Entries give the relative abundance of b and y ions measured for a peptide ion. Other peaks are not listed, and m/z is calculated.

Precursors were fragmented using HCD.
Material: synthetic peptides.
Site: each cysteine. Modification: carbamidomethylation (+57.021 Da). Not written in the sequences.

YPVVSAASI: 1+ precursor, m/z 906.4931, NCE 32
132.10	1	y(1)
219.13	11	y(2)
261.12	91	b(2)
290.17	5	y(3)
360.19	100	b(3)
361.21	1	y(4)
448.24	3	y(5)
459.26	52	b(4)
546.29	19	b(5)
547.31	4	y(6)
617.33	17	b(6)
688.37	11	b(7)
743.43	3	y(8)
775.40	4	b(8)

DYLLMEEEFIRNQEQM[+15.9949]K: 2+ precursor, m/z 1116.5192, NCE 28
147.11	5	y(1)
294.15	27	y(2)
392.18	100	b(3)
422.21	12	y(3)
505.27	50	b(4)
551.25	14	y(4)
636.31	16	b(5)
679.31	6	y(5)
734.35	7	y(11)++
765.35	13	b(6)
793.35	12	y(6)
798.87	8	y(12)++
841.40	2	b(13)++
864.39	21	y(13)++
894.39	13	b(7)
920.93	32	y(14)++
949.45	42	y(7)
977.47	19	y(15)++
1023.43	17	b(8)
1043.47	7	b(16)++
1059.01	37	y(16)++
1062.54	19	y(8)
1170.50	17	b(9)
1209.60	17	y(9)
1283.59	6	b(10)
1338.65	17	y(10)
1439.69	16	b(11)
1467.69	12	y(11)
1553.73	2	b(12)
1596.73	10	y(12)
1681.79	5	b(13)
1727.77	6	y(13)
1810.83	5	b(14)
1938.89	3	b(15)

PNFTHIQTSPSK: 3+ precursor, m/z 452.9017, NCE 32
147.11	62	y(1)
212.10	51	b(2)
234.14	24	y(2)
299.14	16	b(5)++
331.20	100	y(3)
355.68	4	b(6)++
359.17	9	b(3)
380.71	3	y(7)++
418.23	32	y(4)
419.71	12	b(7)++
449.24	53	y(8)++
460.22	8	b(4)
470.24	9	b(8)++
499.77	30	y(9)++
513.75	7	b(9)++
519.28	39	y(5)
573.30	31	y(10)++
597.28	46	b(5)
630.32	91	y(11)++
647.34	45	y(6)
710.36	14	b(6)
760.42	50	y(7)
838.42	4	b(7)
897.48	27	y(8)
939.47	2	b(8)
998.53	14	y(9)
1026.50	5	b(9)

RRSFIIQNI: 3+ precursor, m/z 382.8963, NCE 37
132.10	19	y(1)
157.11	5	b(2)++
200.62	29	b(3)++
274.16	90	b(4)++
313.21	3	b(2)
330.70	100	b(5)++
387.24	34	b(6)++
400.24	3	b(3)
451.27	31	b(7)++
508.29	8	b(8)++
547.31	19	b(4)
660.39	39	b(5)
773.48	11	b(6)

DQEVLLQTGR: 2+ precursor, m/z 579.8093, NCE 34
175.12	8	y(1)
232.14	7	y(2)
244.09	69	b(2)
333.19	15	y(3)
373.14	52	b(3)
461.25	29	y(4)
472.20	10	b(4)
574.33	58	y(5)
585.29	3	b(5)
687.41	100	y(6)
786.48	52	y(7)
915.53	62	y(8)

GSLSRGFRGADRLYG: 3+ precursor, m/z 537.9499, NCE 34
145.06	28	b(2)
239.10	40	y(2)
258.14	4	b(3)
345.18	4	b(4)
431.24	46	b(8)++
495.27	3	b(10)++
501.28	11	b(5)
508.29	49	y(4)
527.78	12	y(9)++
552.78	100	b(11)++
556.29	66	y(10)++
558.30	5	b(6)
623.31	24	y(5)
630.83	6	b(12)++
694.35	9	y(6)
705.37	7	b(7)
734.39	7	y(13)++
751.37	54	y(7)

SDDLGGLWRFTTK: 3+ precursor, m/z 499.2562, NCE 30
147.11	14	y(1)
203.07	36	b(2)
248.16	11	y(2)
318.09	37	b(3)
349.21	3	y(3)
419.73	3	y(6)++
431.18	1	b(4)
476.27	3	y(7)++
496.28	4	y(4)
504.78	14	y(8)++
533.30	100	y(9)++
589.84	47	y(10)++
647.35	74	y(11)++
652.38	5	y(5)
704.86	22	y(12)++
838.46	13	y(6)
951.54	3	y(7)
1008.56	4	y(8)
1065.58	16	y(9)

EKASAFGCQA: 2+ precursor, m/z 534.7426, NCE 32
218.11	100	y(2)
258.14	26	b(2)
317.66	1	b(6)++
329.18	33	b(3)
346.17	8	b(7)++
378.14	29	y(3)
416.21	22	b(4)
426.19	9	b(8)++
435.17	15	y(4)
487.25	25	b(5)
582.23	23	y(5)
634.32	37	b(6)
653.27	7	y(6)
691.34	44	b(7)
811.34	2	y(8)
851.37	39	b(8)
939.44	1	y(9)
979.43	6	b(9)

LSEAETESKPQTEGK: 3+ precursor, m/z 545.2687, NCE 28
147.11	4	y(1)
201.12	23	b(2)
204.13	8	y(2)
330.17	4	b(3)
330.17	4	y(6)++
401.20	4	b(4)
434.22	2	y(4)
437.74	5	y(8)++
502.26	4	y(9)++
552.78	20	y(10)++
617.30	19	y(11)++
652.82	39	y(12)++
659.34	15	y(6)
717.34	82	y(13)++
760.86	100	y(14)++
1104.55	2	y(10)